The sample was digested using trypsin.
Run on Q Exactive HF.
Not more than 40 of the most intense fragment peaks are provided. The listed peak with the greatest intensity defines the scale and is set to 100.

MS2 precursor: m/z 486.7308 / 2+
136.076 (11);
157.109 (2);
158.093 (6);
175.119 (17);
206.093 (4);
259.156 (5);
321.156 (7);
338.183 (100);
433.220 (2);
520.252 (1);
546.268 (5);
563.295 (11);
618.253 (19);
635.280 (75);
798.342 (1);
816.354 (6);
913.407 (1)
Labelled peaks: 175.119 (y1), 338.183 (y2), 816.354 (y6), 433.220 (b3), 520.252 (b4), 635.280 (b5), 798.342 (b6), 157.109 (y1-H2O), 158.093 (y1-NH3), 321.156 (y2-NH3), 618.253 (b5-NH3), 136.076 (Y immonium)
Putative peptide: RFESDYR (confidence 98%)
PTMs: none | Mass error: +1.0 ppm | Share of listed intensity explained: 90% | Bonds covered: 5 of 6 | Measured neutral mass: 971.447 Da